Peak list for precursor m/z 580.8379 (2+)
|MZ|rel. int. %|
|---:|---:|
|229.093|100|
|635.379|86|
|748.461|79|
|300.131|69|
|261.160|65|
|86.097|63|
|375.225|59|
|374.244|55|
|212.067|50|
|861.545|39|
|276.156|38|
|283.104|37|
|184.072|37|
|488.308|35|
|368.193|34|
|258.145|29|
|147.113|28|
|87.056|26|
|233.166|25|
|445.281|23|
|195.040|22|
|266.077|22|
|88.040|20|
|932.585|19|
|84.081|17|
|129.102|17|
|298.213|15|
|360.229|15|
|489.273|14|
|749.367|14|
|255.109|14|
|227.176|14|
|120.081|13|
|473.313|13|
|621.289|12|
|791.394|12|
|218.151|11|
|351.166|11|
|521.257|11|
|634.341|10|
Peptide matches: {"NNALIFIVEK": 0.99}
Modified residues: none
Theoretical neutral mass: 1159.6601 Da
Precursor error: +1.0 ppm
Explained intensity: 82%
Source protein: DUF2259 domain-containing protein (FUT82_07340, A0A0B7GSA4)
Precursor neutral mass: 1159.661 Da
Order taken from the database: none
Fragment assignments:
84.081  imm K-NH3
86.097  imm L/I
87.056  a1
120.081  imm F
129.102  y1-H2O
147.113  y1
212.067  b2-NH3
227.176  int(LI)
229.093  b2
233.166  int(IF-CO)
258.145  y2-H2O
261.160  int(IF)
276.156  y2
283.104  b3-NH3
298.213  int(ALI)
300.131  b3
360.229  int(FIV)
374.244  int(LIF)
375.225  y3
445.281  int(ALIF)
473.313  int(IFIV)
488.308  y4
489.273  int(FIVE)
635.379  y5
748.461  y6
861.545  y7
932.585  y8
Apparently also in the isolation window: DKYDVVAVVDLSTDAK/3 at m/z 579.97, with y2 218.151, y5 521.257, b5 621.289, y6 634.341, y7 749.367, b7 791.394

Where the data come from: The sample: organism: Treponema phagedenis; material: cell pellet. Cleavage enzyme: trypsin. The instrument used was Q Exactive.